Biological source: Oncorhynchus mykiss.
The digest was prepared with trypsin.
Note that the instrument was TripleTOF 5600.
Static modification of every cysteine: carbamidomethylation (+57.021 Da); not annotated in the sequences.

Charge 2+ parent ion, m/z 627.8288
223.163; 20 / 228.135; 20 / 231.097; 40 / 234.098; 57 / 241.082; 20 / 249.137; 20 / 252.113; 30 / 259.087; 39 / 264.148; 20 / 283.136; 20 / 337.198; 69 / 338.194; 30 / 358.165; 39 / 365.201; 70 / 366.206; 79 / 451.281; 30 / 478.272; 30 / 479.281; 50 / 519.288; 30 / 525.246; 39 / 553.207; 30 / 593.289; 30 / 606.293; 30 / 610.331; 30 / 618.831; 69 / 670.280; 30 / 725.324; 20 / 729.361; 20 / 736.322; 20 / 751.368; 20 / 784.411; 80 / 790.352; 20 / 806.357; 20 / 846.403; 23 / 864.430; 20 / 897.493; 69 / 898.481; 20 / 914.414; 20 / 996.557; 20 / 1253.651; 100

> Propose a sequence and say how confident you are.
EEVIHQAGMLK, very strong

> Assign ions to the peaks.
784.41 = y(7) | 618.83 = precursor-H2O²⁺ | 897.49 = y(8) | 231.10 = a(2) | 358.17 = b(3) | 478.27 = int VIHQ | 519.29 = y(5) | 846.40 = b(8)-H2O | 241.08 = b(2)-H2O | 864.43 = b(8) | 996.56 = y(9)

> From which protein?
Arp2/3 complex 34 kDa subunit (LOC110495454, A0A8C7P0X0), residues 120 to 130; it is shared, with other genes numbering 1.